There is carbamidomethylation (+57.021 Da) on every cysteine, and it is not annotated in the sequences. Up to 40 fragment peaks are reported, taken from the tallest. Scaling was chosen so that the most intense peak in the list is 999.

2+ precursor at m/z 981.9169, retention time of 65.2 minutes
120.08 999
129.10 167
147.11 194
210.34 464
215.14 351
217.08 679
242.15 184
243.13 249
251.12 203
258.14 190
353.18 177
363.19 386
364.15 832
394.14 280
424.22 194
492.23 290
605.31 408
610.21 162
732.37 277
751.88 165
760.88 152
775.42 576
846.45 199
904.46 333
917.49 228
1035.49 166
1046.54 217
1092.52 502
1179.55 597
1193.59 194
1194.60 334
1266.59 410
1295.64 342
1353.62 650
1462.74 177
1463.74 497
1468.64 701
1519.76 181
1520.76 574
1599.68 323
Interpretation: TDFMDSSSGMEGLLESEK
Confidence: 0.99
Formula: C80H127N19O34S2; Precursor mass error: -2.1 ppm; From protein: Major antigen-like (LOC116302485, A0A6P8ILG1); Peptide ends: one end was not made by the enzyme; Residues the ladder does not order: T1-D2, G12-L13, S16-E17
Peak assignments:
120.08 999 F immonium
129.10 167 y1-H2O
147.11 194 y1
210.34 464 unknown
215.14 351 internal-LE-CO
217.08 679 b2
242.15 184 unknown
243.13 249 internal-LE
251.12 203 unknown
258.14 190 y2-H2O
353.18 177 unknown
363.19 386 y3
364.15 832 b3
394.14 280 internal-DFM
424.22 194 unknown
492.23 290 y4
605.31 408 y5
610.21 162 b5
732.37 277 unknown
751.88 165 unknown
760.88 152 unknown
775.42 576 y7
846.45 199 unknown
904.46 333 y8
917.49 228 unknown
1035.49 166 y9
1046.54 217 unknown
1092.52 502 y10
1179.55 597 y11
1193.59 194 unknown
1194.60 334 unknown
1266.59 410 y12
1295.64 342 unknown
1353.62 650 y13
1462.74 177 unknown
1463.74 497 unknown
1468.64 701 y14
1519.76 181 unknown
1520.76 574 unknown
1599.68 323 y15

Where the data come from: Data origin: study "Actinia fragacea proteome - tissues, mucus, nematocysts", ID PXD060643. Sample origin: Actinia fragacea. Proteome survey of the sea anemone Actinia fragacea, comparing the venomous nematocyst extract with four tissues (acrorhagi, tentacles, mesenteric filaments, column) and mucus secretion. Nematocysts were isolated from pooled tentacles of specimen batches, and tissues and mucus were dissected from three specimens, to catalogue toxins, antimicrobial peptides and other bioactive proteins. Experimental condition: extract: SDT buffer protein extract, trypsin digest. Digestion enzyme: trypsin. The mass spectrometer used was Q Exactive HF, with HCD as the fragmentation method.